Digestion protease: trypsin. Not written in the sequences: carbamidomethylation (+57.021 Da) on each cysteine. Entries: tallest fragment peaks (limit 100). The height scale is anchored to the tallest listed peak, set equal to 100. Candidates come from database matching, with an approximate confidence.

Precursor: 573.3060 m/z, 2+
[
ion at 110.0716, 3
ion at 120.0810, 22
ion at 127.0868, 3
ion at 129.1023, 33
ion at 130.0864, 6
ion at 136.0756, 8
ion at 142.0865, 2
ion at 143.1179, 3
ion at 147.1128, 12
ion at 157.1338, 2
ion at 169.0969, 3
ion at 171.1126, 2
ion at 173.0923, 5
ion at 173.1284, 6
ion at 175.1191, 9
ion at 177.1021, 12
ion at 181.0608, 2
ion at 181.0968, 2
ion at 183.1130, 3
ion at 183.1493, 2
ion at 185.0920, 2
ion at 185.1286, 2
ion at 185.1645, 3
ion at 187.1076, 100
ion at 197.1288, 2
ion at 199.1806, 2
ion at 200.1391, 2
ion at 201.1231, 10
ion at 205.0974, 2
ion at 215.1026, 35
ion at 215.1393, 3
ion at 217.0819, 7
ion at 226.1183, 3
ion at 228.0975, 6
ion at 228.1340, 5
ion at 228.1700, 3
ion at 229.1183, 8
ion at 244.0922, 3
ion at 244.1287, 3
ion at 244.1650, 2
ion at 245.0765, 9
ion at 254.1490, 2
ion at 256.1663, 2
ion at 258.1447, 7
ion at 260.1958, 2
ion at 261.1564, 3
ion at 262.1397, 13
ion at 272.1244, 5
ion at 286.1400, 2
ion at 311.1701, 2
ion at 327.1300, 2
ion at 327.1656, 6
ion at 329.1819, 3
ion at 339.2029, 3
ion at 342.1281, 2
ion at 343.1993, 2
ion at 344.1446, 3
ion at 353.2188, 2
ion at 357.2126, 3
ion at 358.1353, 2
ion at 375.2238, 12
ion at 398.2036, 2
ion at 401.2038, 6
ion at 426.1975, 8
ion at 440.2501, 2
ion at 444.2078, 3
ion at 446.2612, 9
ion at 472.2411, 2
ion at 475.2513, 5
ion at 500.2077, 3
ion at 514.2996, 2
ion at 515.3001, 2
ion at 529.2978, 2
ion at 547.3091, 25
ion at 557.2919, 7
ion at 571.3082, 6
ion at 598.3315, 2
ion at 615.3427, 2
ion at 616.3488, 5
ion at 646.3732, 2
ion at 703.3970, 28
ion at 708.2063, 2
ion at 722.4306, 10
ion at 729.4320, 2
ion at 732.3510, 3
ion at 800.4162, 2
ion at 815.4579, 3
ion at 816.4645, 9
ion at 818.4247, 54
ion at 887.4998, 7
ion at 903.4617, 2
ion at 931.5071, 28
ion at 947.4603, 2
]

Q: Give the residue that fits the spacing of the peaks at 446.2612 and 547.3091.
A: The gap amounts to 101.0479; the matching residue is threonine (T) at residue mass 101.0477.

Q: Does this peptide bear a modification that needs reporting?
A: No.

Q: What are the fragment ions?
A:
  147.1128 y1 +K
  262.1397 y2 +D
  375.2238 y3 +L
  446.2612 y4 +A
  547.3091 y5 +T
  646.3732 y6 +V
  703.3970 y7 +G
  818.4247 y8 +D
  931.5071 y9 +I
  215.1026 b2 +DV
  129.1023 y1-H2O
  130.0864 y1-NH3
  244.1287 y2-H2O
  357.2126 y3-H2O
  529.2978 y5-H2O
  343.1993 y7-H2O++
  800.4162 y8-H2O
  401.2038 y8-NH3++
  187.1076 a2
  157.1338 AL-CO internal
  173.0923 TA internal
  173.1284 VT-CO internal
  183.1130 VT-H2O internal
  185.1286 AL internal
  201.1231 VT internal
  229.1183 ID internal
  258.1447 GVT internal
  272.1244 DGV internal
  286.1400 IDG internal
  329.1819 GVTA internal

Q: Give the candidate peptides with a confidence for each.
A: DVIDGVTALDK
Posterior probability: 99%